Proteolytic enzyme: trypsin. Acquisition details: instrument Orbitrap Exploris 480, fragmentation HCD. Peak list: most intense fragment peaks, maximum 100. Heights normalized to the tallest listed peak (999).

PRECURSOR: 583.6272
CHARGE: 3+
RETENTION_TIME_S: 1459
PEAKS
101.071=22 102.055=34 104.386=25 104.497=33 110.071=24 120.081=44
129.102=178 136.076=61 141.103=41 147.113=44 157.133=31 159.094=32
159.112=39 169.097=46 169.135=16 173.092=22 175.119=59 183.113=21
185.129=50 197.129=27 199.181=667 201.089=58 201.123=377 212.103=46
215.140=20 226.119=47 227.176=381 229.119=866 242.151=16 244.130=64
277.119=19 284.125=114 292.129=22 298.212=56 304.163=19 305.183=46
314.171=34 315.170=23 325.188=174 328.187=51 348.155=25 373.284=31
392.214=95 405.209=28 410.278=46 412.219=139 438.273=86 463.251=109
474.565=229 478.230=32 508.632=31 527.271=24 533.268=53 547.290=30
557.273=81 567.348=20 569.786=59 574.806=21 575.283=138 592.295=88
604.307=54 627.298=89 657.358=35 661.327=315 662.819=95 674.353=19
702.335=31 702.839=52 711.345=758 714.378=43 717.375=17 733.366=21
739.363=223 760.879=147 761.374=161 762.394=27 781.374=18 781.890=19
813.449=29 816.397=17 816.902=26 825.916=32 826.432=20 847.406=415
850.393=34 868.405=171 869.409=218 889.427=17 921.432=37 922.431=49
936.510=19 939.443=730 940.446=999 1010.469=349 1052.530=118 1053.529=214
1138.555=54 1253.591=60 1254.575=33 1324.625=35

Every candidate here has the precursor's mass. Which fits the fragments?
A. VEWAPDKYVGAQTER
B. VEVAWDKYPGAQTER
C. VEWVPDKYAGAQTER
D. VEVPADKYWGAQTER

D, VEVPADKYWGAQTER. b and y ions matched to peaks: 8 for A, 11 for B, 10 for C and 18 for D.

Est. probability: 0.99
Annotated peaks: 175.12 = y1, 304.16 = y2, 405.21 = y3, 533.27 = y4, 604.31 = y5, 661.33 = y6, 847.41 = y7, 1010.47 = y8, 1138.56 = y9, 569.79 = y9++, 1253.59 = y10, 627.30 = y10++, 1324.63 = y11, 662.82 = y11++, 711.35 = y12++, 474.57 = y12+++, 760.88 = y13++, 229.12 = b2, 328.19 = b3, 702.34 = y12-H2O++, 816.40 = y14-H2O++, 201.12 = a2, 284.13 = internal-PAD, 412.22 = internal-PADK, 478.23 = internal-ADKY, 575.28 = internal-PADKY, 101.07 = imm(Q), 102.06 = imm(E), 136.08 = imm(Y), 159.09 = imm(W), 702.84 = y12-H2O++ M+1, 761.37 = y13++ M+1, 816.90 = y14-H2O++ M+1
Looks chimeric with: ILAEFEASGTK/2 at m/z 583.31, with 147.11 = y1, 227.18 = b2, 298.21 = b3, 305.18 = y3, 392.21 = y4, 463.25 = y5, 592.30 = y6, 739.36 = y7, 868.41 = y8, 939.44 = y9, 1052.53 = y10